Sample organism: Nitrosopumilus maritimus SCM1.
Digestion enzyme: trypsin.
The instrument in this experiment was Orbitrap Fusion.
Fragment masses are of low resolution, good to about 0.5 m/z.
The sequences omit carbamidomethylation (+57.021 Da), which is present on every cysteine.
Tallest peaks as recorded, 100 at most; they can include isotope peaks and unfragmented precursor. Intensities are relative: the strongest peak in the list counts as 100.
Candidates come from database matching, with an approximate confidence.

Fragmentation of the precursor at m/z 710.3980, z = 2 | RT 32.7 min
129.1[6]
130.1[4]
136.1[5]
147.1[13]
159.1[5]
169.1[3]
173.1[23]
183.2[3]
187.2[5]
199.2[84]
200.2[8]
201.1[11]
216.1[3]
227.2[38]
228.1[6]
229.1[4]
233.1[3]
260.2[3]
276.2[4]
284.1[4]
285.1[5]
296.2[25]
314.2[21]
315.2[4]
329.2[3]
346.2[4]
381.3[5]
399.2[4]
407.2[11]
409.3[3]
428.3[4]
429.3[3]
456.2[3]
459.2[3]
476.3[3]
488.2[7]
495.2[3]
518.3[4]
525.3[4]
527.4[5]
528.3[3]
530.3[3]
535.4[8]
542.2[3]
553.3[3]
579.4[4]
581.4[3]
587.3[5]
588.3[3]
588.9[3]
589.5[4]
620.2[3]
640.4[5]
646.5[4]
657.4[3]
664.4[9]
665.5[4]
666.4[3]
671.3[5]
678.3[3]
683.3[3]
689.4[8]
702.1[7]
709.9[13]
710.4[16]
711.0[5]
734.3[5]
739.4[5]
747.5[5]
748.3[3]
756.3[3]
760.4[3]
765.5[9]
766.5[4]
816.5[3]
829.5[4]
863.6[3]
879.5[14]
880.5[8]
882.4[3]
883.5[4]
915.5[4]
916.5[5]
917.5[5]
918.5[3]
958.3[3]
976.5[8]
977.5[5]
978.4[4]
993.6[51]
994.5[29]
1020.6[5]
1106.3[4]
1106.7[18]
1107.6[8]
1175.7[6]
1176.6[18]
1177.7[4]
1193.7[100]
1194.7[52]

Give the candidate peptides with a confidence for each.
1. IISINNTEQFLK (confidence 0.99)

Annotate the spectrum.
{"147.1": "y1", "199.2": "a2", "227.2": "b2", "260.2": "y2", "296.2": "b3-H2O", "314.2": "b3", "407.2": "y3", "409.3": "b4-H2O", "518.3": "y4-NH3", "535.4": "y4", "646.5": "y5-H2O", "664.4": "y5", "665.5": "y5 iso1", "739.4": "b7-NH3", "747.5": "y6-H2O", "765.5": "y6", "766.5": "y6 iso1", "879.5": "y7", "880.5": "y7 iso1", "976.5": "y8-NH3", "977.5": "y8-NH3 iso1", "993.6": "y8", "994.5": "y8 iso1", "1106.7": "y9", "1107.6": "y9 iso1", "1175.7": "y10-H2O", "1176.6": "y10-NH3", "1177.7": "y10-NH3 iso1", "1193.7": "y10", "1194.7": "y10 iso1"}

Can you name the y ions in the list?
y1, y2, y3, y4, y5, y6, y7, y8, y9 and y10.

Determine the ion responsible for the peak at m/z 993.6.
Peak m/z 993.6 -> y8: the last 8 residues (NNTEQFLK), charge 1+.

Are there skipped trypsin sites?
It has none.